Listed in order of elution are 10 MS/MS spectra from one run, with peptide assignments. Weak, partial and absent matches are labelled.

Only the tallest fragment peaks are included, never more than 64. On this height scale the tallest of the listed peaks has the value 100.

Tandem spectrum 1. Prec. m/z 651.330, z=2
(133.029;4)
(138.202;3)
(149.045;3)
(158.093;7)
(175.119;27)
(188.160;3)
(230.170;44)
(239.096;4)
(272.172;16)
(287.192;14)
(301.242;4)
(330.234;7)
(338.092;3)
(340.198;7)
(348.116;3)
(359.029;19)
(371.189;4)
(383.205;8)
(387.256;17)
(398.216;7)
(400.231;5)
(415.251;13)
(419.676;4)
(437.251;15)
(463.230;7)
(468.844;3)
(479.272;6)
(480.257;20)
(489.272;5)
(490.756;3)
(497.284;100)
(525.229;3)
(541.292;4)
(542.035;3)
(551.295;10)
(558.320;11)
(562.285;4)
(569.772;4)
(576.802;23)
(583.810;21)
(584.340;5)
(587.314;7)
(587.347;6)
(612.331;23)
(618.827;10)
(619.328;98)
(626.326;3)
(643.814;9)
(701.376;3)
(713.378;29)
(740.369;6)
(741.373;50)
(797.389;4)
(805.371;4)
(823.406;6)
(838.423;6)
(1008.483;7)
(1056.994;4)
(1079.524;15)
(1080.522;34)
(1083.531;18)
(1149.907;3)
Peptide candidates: {"[+229.1629]-GQM[+15.9949]NEPPGAR": "confident, 99%"}
PTMs: a TMT 6/10/11-plex tag on the N-terminus and oxidation on M3; Calculated mass: 1300.6397 Da
Marked peaks: 175.119: y1 +R; 400.231: y4 +PGA; 497.284: y5 +P; 626.326: y6 +E; 740.369: y7 +N; 287.192: b1 +[+229.1629]-G; 415.251: b2 +Q; 562.285: b3 +M[+15.9949]; 805.371: b5 +NE; 158.093: y1-NH3; 383.205: y4-NH3; 480.257: y5-NH3; 823.406: y8-CH4SO; 612.331: b4-CH4SO; 741.373: b5-CH4SO; 838.423: b6-CH4SO; 387.256: a2; 619.328: prec-CH4SO(2+); 230.170: whole tag

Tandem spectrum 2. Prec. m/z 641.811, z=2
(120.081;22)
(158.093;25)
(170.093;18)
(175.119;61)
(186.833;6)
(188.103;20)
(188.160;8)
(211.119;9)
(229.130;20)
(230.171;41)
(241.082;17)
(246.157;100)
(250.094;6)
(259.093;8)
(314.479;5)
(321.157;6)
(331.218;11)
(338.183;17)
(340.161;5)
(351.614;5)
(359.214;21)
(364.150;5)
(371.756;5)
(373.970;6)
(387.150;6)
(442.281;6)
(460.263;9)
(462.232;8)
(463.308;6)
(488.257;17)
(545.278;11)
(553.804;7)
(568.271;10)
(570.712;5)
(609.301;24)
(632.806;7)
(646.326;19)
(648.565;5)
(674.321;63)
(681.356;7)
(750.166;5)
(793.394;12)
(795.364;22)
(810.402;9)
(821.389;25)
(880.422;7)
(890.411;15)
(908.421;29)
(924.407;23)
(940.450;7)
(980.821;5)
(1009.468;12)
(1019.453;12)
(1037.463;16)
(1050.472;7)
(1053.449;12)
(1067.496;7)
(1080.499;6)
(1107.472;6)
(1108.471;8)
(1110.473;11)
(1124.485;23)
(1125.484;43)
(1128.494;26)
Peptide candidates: {"[+229.1629]-EEGEFSEAR": "confident, 99%"}
PTMs: a TMT 6/10/11-plex tag on the N-terminus; Calculated mass: 1281.6040 Da
Marked peaks: 175.119: y1 +R; 246.157: y2 +A; 462.232: y4 +SE; 609.301: y5 +F; 795.364: y7 +GE; 924.407: y8 +E; 359.214: b1 +[+229.1629]-E; 488.257: b2 +E; 545.278: b3 +G; 674.321: b4 +E; 821.389: b5 +F; 908.421: b6 +S; 1037.463: b7 +E; 158.093: y1-NH3; 229.130: y2-NH3; 890.411: b6-H2O; 1019.453: b7-H2O; 331.218: a1; 460.263: a2; 646.326: a4; 793.394: a5; 880.422: a6; 1009.468: a7; 632.806: prec-H2O(2+); 364.150: EFS internal; 120.081: immonium F; 230.171: whole tag

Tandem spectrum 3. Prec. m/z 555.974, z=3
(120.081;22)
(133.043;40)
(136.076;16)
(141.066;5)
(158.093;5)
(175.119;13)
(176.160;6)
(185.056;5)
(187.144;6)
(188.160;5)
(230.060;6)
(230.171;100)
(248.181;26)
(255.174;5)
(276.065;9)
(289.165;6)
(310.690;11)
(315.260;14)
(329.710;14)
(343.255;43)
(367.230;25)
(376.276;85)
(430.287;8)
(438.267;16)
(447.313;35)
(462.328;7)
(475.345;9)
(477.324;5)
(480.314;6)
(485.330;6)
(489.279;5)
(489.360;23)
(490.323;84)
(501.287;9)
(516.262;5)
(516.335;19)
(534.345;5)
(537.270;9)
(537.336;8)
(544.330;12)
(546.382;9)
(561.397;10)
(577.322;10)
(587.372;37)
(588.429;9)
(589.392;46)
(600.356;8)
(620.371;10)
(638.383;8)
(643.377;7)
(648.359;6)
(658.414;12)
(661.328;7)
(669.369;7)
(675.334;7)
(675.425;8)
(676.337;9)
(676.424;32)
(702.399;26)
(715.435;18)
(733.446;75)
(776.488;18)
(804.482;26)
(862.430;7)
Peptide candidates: {"[+229.1629]-LFVSGAC[+57.0215]DAS[-18.0106]AK[+229.1629]": "fairly confident, 85%", "something unlisted": "doubtful, 15%"}
PTMs: a TMT 6/10/11-plex tag on the N-terminus, carbamidomethylation on C7, dehydration on S10 and a TMT 6/10/11-plex tag on K12; Calculated mass: 1664.8962 Da
Marked peaks: 376.276: y1 +K[+229.1629]; 447.313: y2 +A; 516.335: y3 +S[-18.0106]; 587.372: y4 +A; 702.399: y5 +D; 862.430: y6 +C[+57.0215]; 343.255: b1 +[+229.1629]-L; 490.323: b2 +F; 589.392: b3 +V; 676.424: b4 +S; 733.446: b5 +G; 804.482: b6 +A; 430.287: y2-NH3; 658.414: b4-H2O; 715.435: b5-H2O; 315.260: a1; 462.328: a2; 561.397: a3; 776.488: a6; 141.066: AS[-18.0106] internal; 276.065: C[+57.0215]D internal; 120.081: immonium F; 133.043: immonium C(cam); 230.171: whole tag

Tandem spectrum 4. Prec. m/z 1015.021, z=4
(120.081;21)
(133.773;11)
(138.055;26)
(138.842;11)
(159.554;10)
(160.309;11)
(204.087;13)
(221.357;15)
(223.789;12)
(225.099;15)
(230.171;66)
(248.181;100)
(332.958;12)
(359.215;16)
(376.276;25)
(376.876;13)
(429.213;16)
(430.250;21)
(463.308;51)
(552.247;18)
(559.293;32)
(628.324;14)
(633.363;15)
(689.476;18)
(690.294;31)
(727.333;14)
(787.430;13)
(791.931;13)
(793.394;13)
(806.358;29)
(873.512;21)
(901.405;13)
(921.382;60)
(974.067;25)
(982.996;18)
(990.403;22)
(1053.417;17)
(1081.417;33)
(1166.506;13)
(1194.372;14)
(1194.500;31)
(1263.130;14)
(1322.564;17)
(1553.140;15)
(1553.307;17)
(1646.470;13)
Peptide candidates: {"[+229.1629]-EAESC[+57.0215]DC[+57.0215]LQGFQLTHSLGGGTGSGM[+15.9949]GTLLISK[+229.1629]IR with an M+2 precursor": "tentative, 50%", "[+229.1629]-EAESC[+57.0215]DC[+57.0215]LQGFQLTH[+15.9949]SLGGGTGSGMGTLLISK[+229.1629]IR with an M+2 precursor": "doubtful, 10%", "something unlisted": "tentative, 40%"}
The site of the modification is ambiguous.
Marked peaks, taking the likeliest candidate: 359.215: b1 +[+229.1629]-E; 430.250: b2 +A; 559.293: b3 +E; 806.358: b5 +SC[+57.0215]; 921.382: b6 +D; 1081.417: b7 +C[+57.0215]; 1194.500: b8 +L; 1322.564: b9 +Q; 628.324: b4-H2O; 1053.417: a7; 1166.506: a8; 120.081: immonium F; 230.171: whole tag

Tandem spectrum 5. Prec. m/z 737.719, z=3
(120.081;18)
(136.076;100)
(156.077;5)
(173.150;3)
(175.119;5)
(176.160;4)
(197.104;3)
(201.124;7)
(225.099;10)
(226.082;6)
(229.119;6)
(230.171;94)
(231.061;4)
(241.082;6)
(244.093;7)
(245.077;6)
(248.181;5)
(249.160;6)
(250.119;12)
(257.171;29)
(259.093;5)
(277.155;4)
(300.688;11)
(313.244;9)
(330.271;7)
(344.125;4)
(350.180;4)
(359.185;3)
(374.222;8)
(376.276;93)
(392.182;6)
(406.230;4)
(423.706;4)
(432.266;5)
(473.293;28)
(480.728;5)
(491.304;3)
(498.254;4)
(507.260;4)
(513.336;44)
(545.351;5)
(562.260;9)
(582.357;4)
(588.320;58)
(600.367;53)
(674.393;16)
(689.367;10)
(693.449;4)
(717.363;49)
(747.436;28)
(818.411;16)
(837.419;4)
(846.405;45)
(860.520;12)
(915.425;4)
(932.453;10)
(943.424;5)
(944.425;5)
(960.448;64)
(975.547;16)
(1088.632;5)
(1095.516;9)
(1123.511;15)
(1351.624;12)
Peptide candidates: {"K[+229.1629]DDEENYLDLFSHK[+229.1629]": "fairly confident, 95%"}
PTMs: a TMT 6/10/11-plex tag on K1 and a TMT 6/10/11-plex tag on K14; Calculated mass: 2210.1261 Da
Marked peaks: 376.276: y1 +K[+229.1629]; 513.336: y2 +H; 257.171: y2(2+); 600.367: y3 +S; 300.688: y3(2+); 747.436: y4 +F; 374.222: y4(2+); 860.520: y5 +L; 975.547: y6 +D; 1088.632: y7 +L; 473.293: b2 +K[+229.1629]D; 588.320: b3 +D; 717.363: b4 +E; 359.185: b4(2+); 846.405: b5 +E; 423.706: b5(2+); 960.448: b6 +N; 480.728: b6(2+); 1123.511: b7 +Y; 562.260: b7(2+); 1351.624: b9 +LD; 582.357: y3-H2O; 350.180: b4-H2O(2+); 943.424: b6-NH3; 330.271: a1; 689.367: a4; 818.411: a5; 932.453: a6; 1095.516: a7; 197.104: SH-CO internal; 201.124: LD-CO internal; 225.099: SH internal; 226.082: EN-H2O internal; 229.119: LD internal; 231.061: DD internal; 241.082: EE-H2O internal; 244.093: EN internal; 245.077: DE internal; 249.160: YL-CO internal; 259.093: EE internal; 277.155: YL internal; 392.182: YLD internal; 120.081: immonium F; 136.076: immonium Y; 230.171: whole tag; 944.425: b6-NH3 13C

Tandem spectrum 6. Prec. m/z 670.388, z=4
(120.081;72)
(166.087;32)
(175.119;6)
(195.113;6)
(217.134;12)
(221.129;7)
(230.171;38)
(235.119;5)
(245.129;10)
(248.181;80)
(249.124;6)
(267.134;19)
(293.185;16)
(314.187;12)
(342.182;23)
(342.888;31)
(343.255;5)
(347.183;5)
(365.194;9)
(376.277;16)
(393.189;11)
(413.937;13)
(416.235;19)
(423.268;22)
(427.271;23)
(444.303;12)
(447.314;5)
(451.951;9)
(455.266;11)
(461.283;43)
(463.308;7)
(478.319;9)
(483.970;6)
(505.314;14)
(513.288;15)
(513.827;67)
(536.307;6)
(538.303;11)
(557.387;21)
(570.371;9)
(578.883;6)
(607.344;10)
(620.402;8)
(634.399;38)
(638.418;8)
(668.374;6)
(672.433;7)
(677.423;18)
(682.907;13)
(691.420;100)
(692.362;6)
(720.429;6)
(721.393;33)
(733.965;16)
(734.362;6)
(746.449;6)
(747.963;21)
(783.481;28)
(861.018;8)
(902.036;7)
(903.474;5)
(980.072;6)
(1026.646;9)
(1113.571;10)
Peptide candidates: {"[+229.1629]-RK[+229.1629]PADLQNLAPGTHPPFITF": "fairly confident, 90%"}
PTMs: a TMT 6/10/11-plex tag on the N-terminus and a TMT 6/10/11-plex tag on K2; Calculated mass: 2677.5110 Da
Marked peaks: 166.087: y1 +F; 267.134: y2 +T; 721.393: y6; 1113.571: y10; 1026.646: b5; 513.827: b5(2+); 342.888: b5(3+); 570.371: b6(2+) +L; 634.399: b7(2+) +Q; 423.268: b7(3+); 691.420: b8(2+) +N; 461.283: b8(3+); 747.963: b9(2+) +L; 783.481: b10(2+) +A; 249.124: y2-H2O; 505.314: b5-NH3(2+); 682.907: b8-NH3(2+); 902.036: b13-H2O(2+); 195.113: PP internal; 217.134: PF-CO internal; 235.119: HP internal; 245.129: PF internal; 342.182: PPF internal; 393.189: PGTH internal; 455.266: PPFI internal; 120.081: immonium F; 230.171: whole tag

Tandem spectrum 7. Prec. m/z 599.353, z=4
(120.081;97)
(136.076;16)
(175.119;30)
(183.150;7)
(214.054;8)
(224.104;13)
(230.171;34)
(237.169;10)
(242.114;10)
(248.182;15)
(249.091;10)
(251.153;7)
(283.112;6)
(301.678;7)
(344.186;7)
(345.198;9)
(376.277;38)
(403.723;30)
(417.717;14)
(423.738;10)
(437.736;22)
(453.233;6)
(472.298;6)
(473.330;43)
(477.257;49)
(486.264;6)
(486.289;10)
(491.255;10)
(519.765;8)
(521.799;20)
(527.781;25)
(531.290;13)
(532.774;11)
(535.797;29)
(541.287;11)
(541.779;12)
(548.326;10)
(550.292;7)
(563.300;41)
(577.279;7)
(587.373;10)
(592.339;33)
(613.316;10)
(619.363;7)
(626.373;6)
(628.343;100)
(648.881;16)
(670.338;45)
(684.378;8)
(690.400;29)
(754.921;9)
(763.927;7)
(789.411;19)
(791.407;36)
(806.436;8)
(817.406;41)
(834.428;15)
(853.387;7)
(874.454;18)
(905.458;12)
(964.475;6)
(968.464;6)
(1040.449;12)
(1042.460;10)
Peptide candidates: {"[+229.1629]-VAPEE[-18.0106]HPVLLTEAPLNPK[+229.1629]": "fairly confident, 85%", "something unlisted": "doubtful, 15%"}
PTMs: a TMT 6/10/11-plex tag on the N-terminus, dehydration on E5 and a TMT 6/10/11-plex tag on K18; Calculated mass: 2393.3724 Da
Marked peaks: 376.277: y1 +K[+229.1629]; 473.330: y2 +P; 237.169: y2(2+); 587.373: y3 +N; 626.373: b4; 437.736: b6(2+) +E[-18.0106]H; 486.264: b7(2+) +P; 535.797: b8(2+) +V; 592.339: b9(2+) +L; 648.881: b10(2+) +L; 763.927: b12(2+) +TE; 477.257: b7-H2O(2+); 690.400: b11-H2O(2+); 754.921: b12-H2O(2+); 230.171: whole tag

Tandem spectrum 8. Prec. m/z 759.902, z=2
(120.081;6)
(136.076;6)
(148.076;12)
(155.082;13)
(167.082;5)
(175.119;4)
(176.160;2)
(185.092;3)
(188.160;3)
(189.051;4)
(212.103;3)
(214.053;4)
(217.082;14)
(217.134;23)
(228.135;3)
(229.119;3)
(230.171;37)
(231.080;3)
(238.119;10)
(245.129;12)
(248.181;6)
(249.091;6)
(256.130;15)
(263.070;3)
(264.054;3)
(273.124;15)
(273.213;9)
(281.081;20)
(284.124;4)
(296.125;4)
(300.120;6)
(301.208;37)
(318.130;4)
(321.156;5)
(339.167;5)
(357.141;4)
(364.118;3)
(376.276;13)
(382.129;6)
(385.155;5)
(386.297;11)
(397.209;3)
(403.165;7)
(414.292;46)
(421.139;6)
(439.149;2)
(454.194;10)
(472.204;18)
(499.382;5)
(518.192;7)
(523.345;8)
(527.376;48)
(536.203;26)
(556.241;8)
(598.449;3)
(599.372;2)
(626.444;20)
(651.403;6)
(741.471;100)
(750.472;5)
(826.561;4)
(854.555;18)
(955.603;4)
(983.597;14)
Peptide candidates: {"[+229.1629]-AILVDLEPGTM[+15.9949]D": "confident, 99%"}
PTMs: a TMT 6/10/11-plex tag on the N-terminus and oxidation on M11; Calculated mass: 1517.7850 Da
Marked peaks: 281.081: y2 +M[+15.9949]D; 382.129: y3 +T; 439.149: y4 +G; 536.203: y5 +P; 301.208: b1 +[+229.1629]-A; 414.292: b2 +I; 527.376: b3 +L; 626.444: b4 +V; 741.471: b5 +D; 854.555: b6 +L; 983.597: b7 +E; 217.082: y2-CH4SO; 263.070: y2-H2O; 318.130: y3-CH4SO; 364.118: y3-H2O; 421.139: y4-H2O; 472.204: y5-CH4SO; 518.192: y5-H2O; 273.213: a1; 386.297: a2; 499.382: a3; 598.449: a4; 826.561: a6; 955.603: a7; 155.082: PG internal; 229.119: DL internal; 231.080: TM[+15.9949]-H2O internal; 238.119: PGT-H2O internal; 249.091: TM[+15.9949] internal; 256.130: PGT internal; 284.124: EPG internal; 397.209: LEPG internal; 403.165: PGTM[+15.9949] internal; 230.171: whole tag

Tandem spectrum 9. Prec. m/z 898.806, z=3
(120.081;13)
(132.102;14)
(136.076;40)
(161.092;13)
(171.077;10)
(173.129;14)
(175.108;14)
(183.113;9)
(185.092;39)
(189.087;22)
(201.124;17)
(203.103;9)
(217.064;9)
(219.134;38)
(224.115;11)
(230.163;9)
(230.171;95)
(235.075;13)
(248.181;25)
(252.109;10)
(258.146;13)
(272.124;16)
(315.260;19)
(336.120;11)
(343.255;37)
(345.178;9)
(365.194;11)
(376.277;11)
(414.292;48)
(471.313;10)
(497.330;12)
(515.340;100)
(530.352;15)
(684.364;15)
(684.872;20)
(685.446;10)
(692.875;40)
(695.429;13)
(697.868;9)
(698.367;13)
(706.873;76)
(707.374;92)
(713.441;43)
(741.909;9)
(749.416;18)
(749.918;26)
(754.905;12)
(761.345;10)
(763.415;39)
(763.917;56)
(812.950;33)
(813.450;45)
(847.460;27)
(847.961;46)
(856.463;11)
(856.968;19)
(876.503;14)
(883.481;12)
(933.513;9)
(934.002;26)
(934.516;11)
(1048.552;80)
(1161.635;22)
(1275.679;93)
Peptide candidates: {"[+229.1629]-LATPTYGDLNHLVSATM[+15.9949]SGVTTSL": "confident, 99%"}
PTMs: a TMT 6/10/11-plex tag on the N-terminus and oxidation on M17; Calculated mass: 2693.3785 Da
Marked peaks: 132.102: y1 +L; 219.134: y2 +S; 343.255: b1 +[+229.1629]-L; 414.292: b2 +A; 515.340: b3 +T; 713.441: b5 +PT; 876.503: b6 +Y; 1048.552: b8 +GD; 1161.635: b9 +L; 1275.679: b10 +N; 706.873: b11(2+) +H; 763.415: b12(2+) +L; 812.950: b13(2+) +V; 856.463: b14(2+) +S; 201.124: y2-H2O; 497.330: b3-H2O; 695.429: b5-H2O; 697.868: b11-H2O(2+); 754.905: b12-NH3(2+); 847.460: b14-H2O(2+); 934.002: b16-NH3(2+); 315.260: a1; 685.446: a5; 161.092: TS-CO internal; 171.077: TS-H2O internal; 175.108: TT-CO internal; 185.092: TT-H2O internal; 189.087: TS internal; 203.103: TT internal; 217.064: M[+15.9949]S-H2O internal; 224.115: NH-CO internal; 235.075: M[+15.9949]S internal; 252.109: NH internal; 258.146: VSA internal; 336.120: YGD internal; 345.178: SGVT internal; 365.194: LNH internal; 136.076: immonium Y; 230.171: whole tag; 698.367: b11-H2O(2+) 13C; 707.374: b11(2+) 13C; 763.917: b12(2+) 13C; 813.450: b13(2+) 13C; 847.961: b14-H2O(2+) 13C; 856.968: b14(2+) 13C

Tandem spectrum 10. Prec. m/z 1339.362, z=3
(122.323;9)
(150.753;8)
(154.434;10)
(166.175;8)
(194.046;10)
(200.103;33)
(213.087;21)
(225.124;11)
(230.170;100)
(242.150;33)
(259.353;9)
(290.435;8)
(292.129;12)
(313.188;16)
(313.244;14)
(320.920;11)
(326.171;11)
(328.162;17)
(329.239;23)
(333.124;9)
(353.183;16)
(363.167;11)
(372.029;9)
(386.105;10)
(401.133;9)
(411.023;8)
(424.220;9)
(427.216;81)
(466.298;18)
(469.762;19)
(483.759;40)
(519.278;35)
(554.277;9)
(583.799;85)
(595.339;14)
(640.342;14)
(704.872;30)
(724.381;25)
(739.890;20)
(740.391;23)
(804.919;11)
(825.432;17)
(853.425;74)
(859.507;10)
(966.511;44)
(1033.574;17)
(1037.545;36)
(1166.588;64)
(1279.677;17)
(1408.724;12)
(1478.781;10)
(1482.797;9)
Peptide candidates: {"[+229.1629]-VHEEEIAELQAQIQYAQISVEMDVSSK[+229.1629]PDLSA": "fairly confident, 90%"}
PTMs: a TMT 6/10/11-plex tag on the N-terminus and a TMT 6/10/11-plex tag on K27; Calculated mass: 4015.0502 Da
Marked peaks: 859.507: y6; 1033.574: y8 +SS; 329.239: b1 +[+229.1629]-V; 466.298: b2 +H; 595.339: b3 +E; 724.381: b4 +E; 853.425: b5 +E; 427.216: b5(2+); 966.511: b6 +I; 483.759: b6(2+); 1037.545: b7 +A; 519.278: b7(2+); 1166.588: b8 +E; 583.799: b8(2+); 1279.677: b9 +L; 640.342: b9(2+); 1478.781: b11 +QA; 739.890: b11(2+); 825.432: a5; 200.103: QA internal; 213.087: PD internal; 242.150: LQ internal; 292.129: QY internal; 313.188: LQA internal; 326.171: PDL internal; 328.162: QAQ internal; 363.167: QYA internal; 230.170: whole tag; 740.391: b11(2+) 13C

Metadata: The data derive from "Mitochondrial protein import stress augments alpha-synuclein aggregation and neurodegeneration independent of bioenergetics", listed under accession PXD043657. Species of origin: Mus musculus. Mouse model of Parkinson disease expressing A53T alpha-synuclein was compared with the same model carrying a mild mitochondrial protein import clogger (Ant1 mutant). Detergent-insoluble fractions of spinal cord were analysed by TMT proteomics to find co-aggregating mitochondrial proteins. Triton X-100 insoluble spinal cord fraction, EasyPep trypsin/Lys-C digestion, TMT labelling, pooled, high-pH reversed-phase fractionation into 8 fractions, 135 min nanoLC gradient, Orbitrap Fusion Lumos, MS2 at 50k resolution. Sample conditions: material: spinal cord, Triton X-100 insoluble fraction; extract: 0.5% Triton X-100 insoluble fraction. Proteins were digested with trypsin. Instrument: Orbitrap Fusion Lumos.